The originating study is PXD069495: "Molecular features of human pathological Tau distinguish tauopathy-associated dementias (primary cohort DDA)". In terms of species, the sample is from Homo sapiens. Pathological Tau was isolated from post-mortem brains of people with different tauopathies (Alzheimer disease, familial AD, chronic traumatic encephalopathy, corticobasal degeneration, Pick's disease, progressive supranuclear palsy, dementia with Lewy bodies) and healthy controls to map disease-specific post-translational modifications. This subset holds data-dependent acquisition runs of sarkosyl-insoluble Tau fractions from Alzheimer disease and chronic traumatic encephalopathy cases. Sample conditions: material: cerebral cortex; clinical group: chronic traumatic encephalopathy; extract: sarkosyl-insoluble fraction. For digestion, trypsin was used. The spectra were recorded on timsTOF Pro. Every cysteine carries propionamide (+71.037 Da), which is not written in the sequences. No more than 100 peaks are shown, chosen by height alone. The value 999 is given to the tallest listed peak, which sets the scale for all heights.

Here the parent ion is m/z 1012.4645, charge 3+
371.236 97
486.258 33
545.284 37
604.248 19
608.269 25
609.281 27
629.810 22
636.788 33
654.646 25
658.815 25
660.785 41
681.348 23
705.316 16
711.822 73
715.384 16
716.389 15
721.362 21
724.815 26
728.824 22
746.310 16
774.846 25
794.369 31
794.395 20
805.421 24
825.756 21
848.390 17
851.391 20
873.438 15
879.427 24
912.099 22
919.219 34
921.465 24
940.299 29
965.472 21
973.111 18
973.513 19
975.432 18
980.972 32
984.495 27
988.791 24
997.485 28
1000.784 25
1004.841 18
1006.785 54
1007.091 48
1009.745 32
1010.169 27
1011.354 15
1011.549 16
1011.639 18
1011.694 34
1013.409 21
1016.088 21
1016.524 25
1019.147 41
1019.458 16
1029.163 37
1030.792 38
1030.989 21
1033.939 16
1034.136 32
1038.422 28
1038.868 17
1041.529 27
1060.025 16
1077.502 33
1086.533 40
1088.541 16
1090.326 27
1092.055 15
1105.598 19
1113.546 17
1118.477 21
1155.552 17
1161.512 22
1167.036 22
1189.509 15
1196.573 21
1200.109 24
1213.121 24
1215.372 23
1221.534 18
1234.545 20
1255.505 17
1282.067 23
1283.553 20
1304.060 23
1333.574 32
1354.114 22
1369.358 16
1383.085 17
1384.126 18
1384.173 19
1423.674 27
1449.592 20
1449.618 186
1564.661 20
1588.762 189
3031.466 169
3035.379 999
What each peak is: prec = 3035.379 | y3 = 371.236 | prec-NH3^3 = 1006.785 | b12^2 = 660.785 | y9 = 1086.533 | y4 = 545.284 | y8^2 = 486.258 | b13^2 = 724.815 | y13^2 = 794.395 | b11^2 = 604.248 | b17^2 = 975.432 | b7 = 705.316 | y6 = 715.384 | y6+i = 716.389 | b21^2 = 1189.509
Proposed peptides:
1) CPPGAHACGPCLQPFQEDQQGLCVPR [90%]
Mods: only the fixed ones | Molecular formula: C128H199N39O39S4 | Precursor error: +1.5 ppm | Bonds covered: 10 of 25 | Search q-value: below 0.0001 | From protein: Neural proliferation differentiation and control protein 1 (NPDC1, Q9NQX5) | Position in protein: 56-81 | Measured neutral mass: 3034.372 Da | Residues the ladder does not order: C1-A7, C8-C11, P14-E17, V24-R26